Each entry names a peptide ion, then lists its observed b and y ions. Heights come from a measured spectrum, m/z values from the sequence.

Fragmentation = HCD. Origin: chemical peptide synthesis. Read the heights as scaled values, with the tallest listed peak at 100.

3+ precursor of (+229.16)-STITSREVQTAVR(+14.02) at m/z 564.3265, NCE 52
```text
189.135(100) "y(1)"
288.203(6) "y(2)"
317.202(31) "b(1)"
359.240(10) "y(3)"
418.250(71) "b(2)"
438.261(6) "b(6)^2+"
460.288(12) "y(4)"
502.782(8) "b(7)^2+"
531.334(39) "b(3)"
552.317(6) "b(8)^2+"
588.346(12) "y(5)"
616.346(5) "b(9)^2+"
632.382(18) "b(4)"
666.870(2) "b(10)^2+"
687.415(8) "y(6)"
702.388(2) "b(11)^2+"
719.414(7) "b(5)"
816.457(5) "y(7)"
```

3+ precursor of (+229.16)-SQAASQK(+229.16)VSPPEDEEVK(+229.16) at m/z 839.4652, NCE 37
```text
317.202(52) "b(1)"
376.276(100) "y(1)"
445.261(76) "b(2)"
475.344(57) "y(2)"
516.298(72) "b(3)"
537.779(3) "y(7)^2+"
580.345(68) "b(7)^2+"
586.306(7) "y(8)^2+"
587.335(63) "b(4)"
604.387(27) "y(3)"
629.880(22) "b(8)^2+"
673.396(27) "b(9)^2+"
674.367(45) "b(5)"
721.922(2) "b(10)^2+"
733.429(45) "y(4)"
802.426(46) "b(6)"
834.970(2) "b(12)^2+"
848.456(23) "y(5)"
857.985(1) "y(11)^2+"
892.483(6) "b(13)^2+"
957.004(2) "b(14)^2+"
977.499(11) "y(6)"
1021.526(2) "b(15)^2+"
1074.552(30) "y(7)"
1159.684(18) "b(7)"
1171.604(40) "y(8)"
1258.636(13) "y(9)"
1345.784(4) "b(9)"
1357.705(3) "y(10)"
```

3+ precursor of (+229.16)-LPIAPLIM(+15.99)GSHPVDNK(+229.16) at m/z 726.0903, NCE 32
```text
343.254(61) "b(1)"
376.276(17) "y(1)"
401.237(13) "y(5)^2+"
469.766(13) "y(6)^2+"
490.319(22) "y(2)"
541.793(4) "y(8)^2+"
553.391(4) "b(3)"
605.346(9) "y(3)"
615.311(9) "y(9)^2+"
624.428(26) "b(4)"
688.402(17) "b(11)^2+"
704.414(26) "y(4)"
776.921(17) "y(12)^2+"
801.467(100) "y(5)"
812.440(9) "y(13)^2+"
834.565(17) "b(6)"
843.976(9) "b(14)^2+"
917.508(39) "y(15)^2+"
938.526(4) "y(6)"
947.649(13) "b(7)"
1082.579(9) "y(8)"
1238.738(9) "b(10)"
```

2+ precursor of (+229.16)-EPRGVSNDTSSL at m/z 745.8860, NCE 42
```text
132.102(13) "y(1)"
219.134(20) "y(2)"
306.166(1) "y(3)"
359.213(47) "b(1)"
428.248(2) "b(6)^2+"
456.266(2) "b(2)"
485.269(9) "b(7)^2+"
542.783(100) "b(8)^2+"
593.307(10) "b(9)^2+"
612.367(2) "b(3)"
636.823(8) "b(10)^2+"
680.339(5) "b(11)^2+"
969.531(2) "b(7)"
1084.558(11) "b(8)"
1132.559(16) "y(11)"
```

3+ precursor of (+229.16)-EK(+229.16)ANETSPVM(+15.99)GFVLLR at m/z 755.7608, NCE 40
```text
175.119(77) "y(1)"
288.203(11) "y(2)"
358.739(13) "b(2)^2+"
359.213(32) "b(1)"
394.258(11) "b(3)^2+"
401.287(12) "y(3)"
451.279(49) "b(4)^2+"
500.355(9) "y(4)"
515.800(87) "b(5)^2+"
524.305(5) "y(9)^2+"
566.324(75) "b(6)^2+"
609.840(100) "b(7)^2+"
647.424(9) "y(5)"
658.367(10) "b(8)^2+"
704.445(48) "y(6)"
707.901(42) "b(9)^2+"
716.471(9) "b(2)"
781.418(6) "b(10)^2+"
809.929(8) "b(11)^2+"
851.481(16) "y(7)"
883.463(2) "b(12)^2+"
901.551(14) "b(4)"
950.549(3) "y(8)"
989.540(3) "b(14)^2+"
1030.593(18) "b(5)"
1047.602(9) "y(9)"
1131.641(15) "b(6)"
1134.634(2) "y(10)"
1218.673(20) "b(7)"
1414.794(11) "b(9)"
```

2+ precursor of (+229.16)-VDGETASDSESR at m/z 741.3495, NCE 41
```text
175.119(40) "y(1)"
262.151(82) "y(2)"
329.239(29) "b(1)"
444.266(62) "b(2)"
478.226(100) "y(4)"
501.287(11) "b(3)"
593.253(4) "y(5)"
630.330(28) "b(4)"
731.377(21) "b(5)"
751.322(8) "y(7)"
802.414(14) "b(6)"
852.369(14) "y(8)"
889.446(10) "b(7)"
1004.473(34) "b(8)"
1038.433(54) "y(10)"
1153.460(26) "y(11)"
1220.548(7) "b(10)"
1307.580(6) "b(11)"
```

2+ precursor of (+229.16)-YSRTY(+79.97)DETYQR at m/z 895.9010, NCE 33
```text
175.119(76) "y(1)"
303.178(17) "y(2)"
393.234(16) "b(1)"
466.241(13) "y(3)"
480.266(5) "b(2)"
548.239(10) "b(6)^2+"
567.289(37) "y(4)"
612.760(4) "b(7)^2+"
636.367(12) "b(3)"
656.272(3) "y(9)^2+"
663.284(3) "b(8)^2+"
696.331(100) "y(5)"
699.788(12) "y(10)^2+"
737.414(3) "b(4)"
744.816(4) "b(9)^2+"
808.845(23) "b(10)^2+"
811.358(4) "y(6)"
980.444(3) "b(5)"
1095.471(50) "b(6)"
1155.435(5) "y(8)"
1224.514(9) "b(7)"
1398.569(3) "y(10)"
1488.625(2) "b(9)"
1616.683(10) "b(10)"
```

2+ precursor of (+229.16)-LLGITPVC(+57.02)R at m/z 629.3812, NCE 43
```text
175.119(75) "y(1)"
335.150(12) "y(2)"
343.254(100) "b(1)"
434.218(2) "y(3)"
456.338(34) "b(2)"
513.360(87) "b(3)"
531.271(39) "y(4)"
626.444(62) "b(4)"
632.318(13) "y(5)"
727.492(60) "b(5)"
745.403(7) "y(6)"
802.424(37) "y(7)"
915.508(50) "y(8)"
923.613(6) "b(7)"
```

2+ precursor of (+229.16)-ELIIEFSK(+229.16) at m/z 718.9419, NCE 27
```text
359.213(58) "b(1)"
376.276(24) "y(1)"
463.308(34) "y(2)"
472.297(60) "b(2)"
585.381(100) "b(3)"
610.376(59) "y(3)"
698.465(57) "b(4)"
739.419(65) "y(4)"
827.508(47) "b(5)"
852.503(76) "y(5)"
965.587(38) "y(6)"
974.576(19) "b(6)"
1061.608(4) "b(7)"
1078.671(26) "y(7)"
```

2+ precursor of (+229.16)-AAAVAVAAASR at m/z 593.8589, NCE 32
```text
175.119(85) "y(1)"
262.151(9) "y(2)"
301.207(83) "b(1)"
333.188(8) "y(3)"
372.244(64) "b(2)"
404.225(11) "y(4)"
443.282(65) "b(3)"
475.262(20) "y(5)"
542.350(62) "b(4)"
574.331(22) "y(6)"
613.387(100) "b(5)"
645.368(55) "y(7)"
712.456(65) "b(6)"
744.436(42) "y(8)"
783.493(52) "b(7)"
815.473(56) "y(9)"
854.530(41) "b(8)"
886.510(91) "y(10)"
925.567(27) "b(9)"
1012.599(19) "b(10)"
```